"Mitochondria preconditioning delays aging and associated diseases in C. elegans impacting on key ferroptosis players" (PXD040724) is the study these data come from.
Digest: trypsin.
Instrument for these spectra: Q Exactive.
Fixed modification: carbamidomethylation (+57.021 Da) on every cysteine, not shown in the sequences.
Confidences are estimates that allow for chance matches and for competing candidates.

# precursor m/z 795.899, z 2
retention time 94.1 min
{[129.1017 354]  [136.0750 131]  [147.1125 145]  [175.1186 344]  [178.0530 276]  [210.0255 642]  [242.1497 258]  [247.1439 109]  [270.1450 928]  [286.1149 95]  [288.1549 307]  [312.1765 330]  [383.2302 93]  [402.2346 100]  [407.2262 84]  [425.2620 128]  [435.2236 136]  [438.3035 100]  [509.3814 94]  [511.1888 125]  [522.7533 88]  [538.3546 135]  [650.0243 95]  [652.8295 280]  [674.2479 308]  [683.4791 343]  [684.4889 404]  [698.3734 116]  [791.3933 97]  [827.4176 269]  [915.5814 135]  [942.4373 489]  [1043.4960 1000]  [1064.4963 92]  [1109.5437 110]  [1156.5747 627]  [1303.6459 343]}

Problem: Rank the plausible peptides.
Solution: {"STVFLTDECILHR": "99%"}

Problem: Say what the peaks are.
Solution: 175.1186 = y1, 247.1439 = int. VF, 270.1450 = b3-H2O, 288.1549 = b3, 312.1765 = y2, 407.2262 = a4, 425.2620 = y3, 435.2236 = b4, 698.3734 = y5, 827.4176 = y6, 942.4373 = y7, 1043.4960 = y8, 1156.5747 = y9, 1303.6459 = y10

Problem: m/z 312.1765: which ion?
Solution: That peak, m/z 312.1765, is y2: the last 2 residues (HR), charge 1+.

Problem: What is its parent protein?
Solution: CTP synthase (ctps-1, A0A8S4QD99), residues 485 to 497.

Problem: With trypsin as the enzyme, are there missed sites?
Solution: Zero.

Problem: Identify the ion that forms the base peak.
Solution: The ion y8 accounts for m/z 1043.4960: the last 8 residues (TDECILHR), charge 1+.